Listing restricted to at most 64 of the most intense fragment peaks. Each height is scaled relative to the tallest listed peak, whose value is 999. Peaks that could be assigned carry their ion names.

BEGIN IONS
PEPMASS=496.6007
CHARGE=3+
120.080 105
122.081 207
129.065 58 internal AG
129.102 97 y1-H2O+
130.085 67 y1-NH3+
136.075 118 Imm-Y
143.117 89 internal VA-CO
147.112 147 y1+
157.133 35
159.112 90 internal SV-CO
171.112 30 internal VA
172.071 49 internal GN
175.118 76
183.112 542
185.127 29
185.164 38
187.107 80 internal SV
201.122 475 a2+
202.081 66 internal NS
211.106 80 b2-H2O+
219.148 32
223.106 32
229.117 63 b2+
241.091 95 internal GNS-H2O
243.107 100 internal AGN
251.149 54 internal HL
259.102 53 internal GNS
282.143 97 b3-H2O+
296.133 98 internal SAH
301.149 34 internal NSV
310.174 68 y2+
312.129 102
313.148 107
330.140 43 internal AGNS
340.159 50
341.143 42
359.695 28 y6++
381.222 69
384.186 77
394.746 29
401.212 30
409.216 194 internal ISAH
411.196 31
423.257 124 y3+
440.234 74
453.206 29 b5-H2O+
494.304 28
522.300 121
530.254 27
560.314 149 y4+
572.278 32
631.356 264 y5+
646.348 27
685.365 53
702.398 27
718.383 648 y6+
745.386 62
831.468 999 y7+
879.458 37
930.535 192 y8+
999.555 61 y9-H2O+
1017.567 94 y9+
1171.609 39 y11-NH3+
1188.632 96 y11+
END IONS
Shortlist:
* EVAGNSVISAHLYK, 0.99
Molecular formula: C66H106N18O21 | Explained intensity: 71% | Cleavages seen: 11 of 13 | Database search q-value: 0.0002 | Observed mass: 1486.780 Da

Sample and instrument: The material is from Arabidopsis thaliana. Sample details: strain: Col-0; extract: anti-YFP co-immunoprecipitate. Digestion enzyme: trypsin. The experiment used Q Exactive as its mass spectrometer. Peaks come from MaxQuant's processed lists, in which most multiply charged fragments are given as 1+.